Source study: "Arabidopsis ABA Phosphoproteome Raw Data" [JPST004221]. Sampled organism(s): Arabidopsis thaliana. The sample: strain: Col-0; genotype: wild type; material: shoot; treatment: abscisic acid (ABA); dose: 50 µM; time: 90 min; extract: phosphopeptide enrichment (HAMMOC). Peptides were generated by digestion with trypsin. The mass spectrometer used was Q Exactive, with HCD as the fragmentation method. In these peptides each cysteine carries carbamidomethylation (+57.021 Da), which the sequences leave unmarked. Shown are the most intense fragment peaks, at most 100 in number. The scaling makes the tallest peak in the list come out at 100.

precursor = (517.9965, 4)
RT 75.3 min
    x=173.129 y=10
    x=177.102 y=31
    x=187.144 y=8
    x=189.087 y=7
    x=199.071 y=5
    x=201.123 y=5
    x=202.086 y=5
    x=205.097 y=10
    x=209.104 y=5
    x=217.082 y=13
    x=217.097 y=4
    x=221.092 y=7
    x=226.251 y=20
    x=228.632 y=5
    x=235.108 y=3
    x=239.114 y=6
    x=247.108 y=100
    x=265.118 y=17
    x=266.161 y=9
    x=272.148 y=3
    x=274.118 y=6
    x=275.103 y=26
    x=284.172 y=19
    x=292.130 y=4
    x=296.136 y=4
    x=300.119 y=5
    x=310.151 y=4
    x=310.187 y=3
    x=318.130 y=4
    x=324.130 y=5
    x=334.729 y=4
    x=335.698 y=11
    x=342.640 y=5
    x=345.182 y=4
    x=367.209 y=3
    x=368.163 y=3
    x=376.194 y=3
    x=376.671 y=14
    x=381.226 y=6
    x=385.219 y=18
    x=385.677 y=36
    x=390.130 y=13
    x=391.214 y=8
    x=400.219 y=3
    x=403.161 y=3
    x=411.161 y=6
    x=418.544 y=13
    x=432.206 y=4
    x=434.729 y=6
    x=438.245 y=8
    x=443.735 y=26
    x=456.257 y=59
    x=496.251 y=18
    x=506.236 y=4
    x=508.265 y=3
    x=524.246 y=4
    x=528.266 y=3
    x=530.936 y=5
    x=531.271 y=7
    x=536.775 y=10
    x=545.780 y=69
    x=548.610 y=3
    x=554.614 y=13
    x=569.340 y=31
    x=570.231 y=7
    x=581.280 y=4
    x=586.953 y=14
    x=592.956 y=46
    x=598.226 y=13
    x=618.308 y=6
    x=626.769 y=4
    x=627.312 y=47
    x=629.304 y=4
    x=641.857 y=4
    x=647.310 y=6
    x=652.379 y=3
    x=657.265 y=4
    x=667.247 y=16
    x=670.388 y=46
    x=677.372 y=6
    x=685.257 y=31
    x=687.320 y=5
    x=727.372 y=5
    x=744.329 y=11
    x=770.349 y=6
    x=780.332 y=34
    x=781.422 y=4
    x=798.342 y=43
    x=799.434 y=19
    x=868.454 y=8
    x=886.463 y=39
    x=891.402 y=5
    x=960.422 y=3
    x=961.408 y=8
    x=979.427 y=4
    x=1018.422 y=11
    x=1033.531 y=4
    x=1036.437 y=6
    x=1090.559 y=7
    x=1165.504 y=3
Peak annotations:
  284.172 y(2) +HK
  385.219 y(3) +T
  456.257 y(4) +A
  228.632 y(4)^2+
  569.340 y(5) +I
  670.388 y(6) +T
  335.698 y(6)^2+
  799.434 y(7) +E
  400.219 y(7)^2+
  886.463 y(8) +S
  443.735 y(8)^2+
  1033.531 y(9) +F
  345.182 y(9)^3+
  1090.559 y(10) +G
  545.780 y(10)^2+
  627.312 y(11)^2+ +Y
  418.544 y(11)^3+
  727.372 y(13)^2+ +SI
  530.936 y(14)^3+ +H
  554.614 y(15)^3+ +A
  592.956 y(16)^3+ +D
  647.310 y(17)^3+ +Y
  1036.437 b(9)
  266.161 y(2)-H2O
  367.209 y(3)-H2O
  438.245 y(4)-H2O
  652.379 y(6)-H2O
  781.422 y(7)-H2O
  391.214 y(7)-H2O^2+
  868.454 y(8)-H2O
  434.729 y(8)-H2O^2+
  508.265 y(9)-H2O^2+
  536.775 y(10)-H2O^2+
  618.308 y(11)-H2O^2+
  275.103 b(2)-H2O
  390.130 b(3)-H2O
  598.226 b(5)-H2O
  685.257 b(6)-H2O
  798.342 b(7)-H2O
  961.408 b(8)-H2O
  1018.422 b(9)-H2O
  1165.504 b(10)-H2O
  626.769 b(11)-H2O^2+
  265.118 a(2)
  173.129 internal-SI-CO
  177.102 internal-GF-CO
  189.087 internal-SE-CO
  199.071 internal-SE-H2O
  201.123 internal-SI
  205.097 internal-GF
  209.104 internal-AH
  217.082 internal-SE
  217.097 internal-FS-H2O
  221.092 internal-YG
  235.108 internal-FS
  239.114 internal-TH
  274.118 internal-GFS-H2O
  292.130 internal-GFS
  296.136 internal-AHS
  300.119 internal-SET-H2O
  310.151 internal-ATH
  318.130 internal-SET
  324.130 internal-DAH
  368.163 internal-YGF
  411.161 internal-DAHS
  531.271 y(14)^3+ 13C
Candidates:
1) EYDAHSIYGFSETIATHK (confidence 99%)
PTMs: none | Calculated monoisotopic mass: 2067.9538 Da | Precursor error: +1.5 ppm | Intensity explained: 70% | Backbone bonds with an ion: 15 of 17 | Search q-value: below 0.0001 | Neutral mass: 2067.957 Da | Order not shown by the fragments: S6-I7, H17-K18